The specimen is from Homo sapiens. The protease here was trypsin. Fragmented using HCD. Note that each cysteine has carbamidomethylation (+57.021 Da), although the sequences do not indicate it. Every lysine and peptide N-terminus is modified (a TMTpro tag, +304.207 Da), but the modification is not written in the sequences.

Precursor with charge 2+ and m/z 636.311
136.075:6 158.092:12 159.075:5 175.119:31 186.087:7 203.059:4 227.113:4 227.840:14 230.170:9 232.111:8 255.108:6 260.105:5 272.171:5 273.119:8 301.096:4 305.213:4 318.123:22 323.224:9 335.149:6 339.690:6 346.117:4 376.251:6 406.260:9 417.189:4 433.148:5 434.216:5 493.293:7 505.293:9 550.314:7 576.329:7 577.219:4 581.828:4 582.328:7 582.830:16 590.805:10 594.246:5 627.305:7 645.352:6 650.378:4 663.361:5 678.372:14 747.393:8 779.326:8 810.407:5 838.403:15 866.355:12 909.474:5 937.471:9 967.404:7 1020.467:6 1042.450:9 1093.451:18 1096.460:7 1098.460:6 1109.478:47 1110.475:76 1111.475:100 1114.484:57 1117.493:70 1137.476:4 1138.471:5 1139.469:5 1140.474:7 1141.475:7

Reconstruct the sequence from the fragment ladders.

Neutral mass 1270.607 Da (precursor m/z 636.311, 2+).

The y series is read from the C-terminus and starts from water plus a proton (19.018):
y1 175.119: +156.101 = R
y2 335.149: +160.030 = C(+57.02)
y3 434.216: +99.067 = V
y4 594.246: +160.030 = C(+57.02)
y6 779.326: +185.080 = a gap consistent with A + N, or G + Q
y7 866.355: +87.029 = S
MH+ - last y ion: 405.26 = T with the terminal +304.21

b ladder (N-terminus first), start = proton (1.007):
b1 406.260: +405.253 = T with the terminal +304.21
b2 493.293: +87.033 = S
b3 550.314: +57.021 = G
b4 678.372: +128.058 = Q
b5 838.403: +160.031 = C(+57.02)
b6 937.471: +99.068 = V
The whole peptide (MH+ - H2O) lies 316.13 above the last b ion, matching a gap consistent with C(+57.02) + R

Matched to TSGQCVCR, 1270.608 Da calc.

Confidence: 99%
Assignments: y1-NH3 at 158.092; y1 at 175.119; int SGQ-H2O at 255.108; int SGQ at 273.119; cleaved tag at 305.213; y2-NH3 at 318.123; y2 at 335.149; int GQC at 346.117; b1 at 406.260; y3-NH3 at 417.189; int SGQC at 433.148; y3 at 434.216; b2 at 493.293; b3 at 550.314; y4-NH3 at 577.219; y4 at 594.246; prec-H2O++ at 627.305; a4 at 650.378; b4 at 678.372; y6 at 779.326; a5 at 810.407; b5 at 838.403; y7 at 866.355; a6 at 909.474; b6 at 937.471